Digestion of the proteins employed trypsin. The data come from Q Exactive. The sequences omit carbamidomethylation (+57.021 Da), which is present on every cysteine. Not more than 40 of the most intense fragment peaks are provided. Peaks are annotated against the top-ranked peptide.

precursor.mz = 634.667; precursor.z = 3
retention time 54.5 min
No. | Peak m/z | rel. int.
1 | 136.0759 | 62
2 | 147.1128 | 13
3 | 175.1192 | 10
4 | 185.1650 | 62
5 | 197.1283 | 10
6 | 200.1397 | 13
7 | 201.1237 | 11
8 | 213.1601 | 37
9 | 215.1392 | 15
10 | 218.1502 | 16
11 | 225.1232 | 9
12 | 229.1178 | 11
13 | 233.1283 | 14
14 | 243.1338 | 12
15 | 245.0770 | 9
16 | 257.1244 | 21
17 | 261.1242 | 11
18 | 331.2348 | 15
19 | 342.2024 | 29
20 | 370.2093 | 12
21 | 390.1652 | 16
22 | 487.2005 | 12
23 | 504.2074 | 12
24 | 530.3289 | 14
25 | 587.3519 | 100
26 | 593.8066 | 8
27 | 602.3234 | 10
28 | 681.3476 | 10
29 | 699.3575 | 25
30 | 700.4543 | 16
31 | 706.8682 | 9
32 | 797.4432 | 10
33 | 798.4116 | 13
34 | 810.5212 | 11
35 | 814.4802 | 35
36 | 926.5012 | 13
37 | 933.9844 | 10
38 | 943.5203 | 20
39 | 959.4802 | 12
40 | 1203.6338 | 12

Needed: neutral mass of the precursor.
A neutral mass of 1900.979 Da follows from (m/z − 1.00728) × 3.

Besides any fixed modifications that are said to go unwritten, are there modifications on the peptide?
No reportable modification.

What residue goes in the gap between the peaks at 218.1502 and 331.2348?
Peak-to-peak difference 113.0846; matches leucine or isoleucine (L/I), residue mass 113.0841.

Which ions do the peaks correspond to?
y1 +K = 147.1128, y2 +A = 218.1502, y3 +L = 331.2348, y5 +AQ = 530.3289, y6 +G = 587.3519, y8 +NL = 814.4802, y9 +E = 943.5203, y11 +PY = 1203.6338, y11^2+ = 602.3234, b2 +LV = 213.1601, b3 +E = 342.2024, b6 +LED = 699.3575, b8 +PY = 959.4802, y2-H2O = 200.1397, y2-NH3 = 201.1237, y9-NH3 = 926.5012, y11-NH3^2+ = 593.8066, b6-H2O = 681.3476, a2 = 185.1650, int EL-CO = 215.1392, int EL-H2O = 225.1232, int VE = 229.1178, int PY-CO = 233.1283, int EL = 243.1338, int ED = 245.0770, int GAQ = 257.1244, int PY = 261.1242, int LGAQ = 370.2093, int PYE = 390.1652, int ELED = 487.2005, int PYEN = 504.2074, Y immonium = 136.0759

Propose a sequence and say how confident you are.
{"LVELEDPYENLGAQLAK": 0.99}

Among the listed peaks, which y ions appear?
y1, y2, y3, y5, y6, y8, y9 and y11.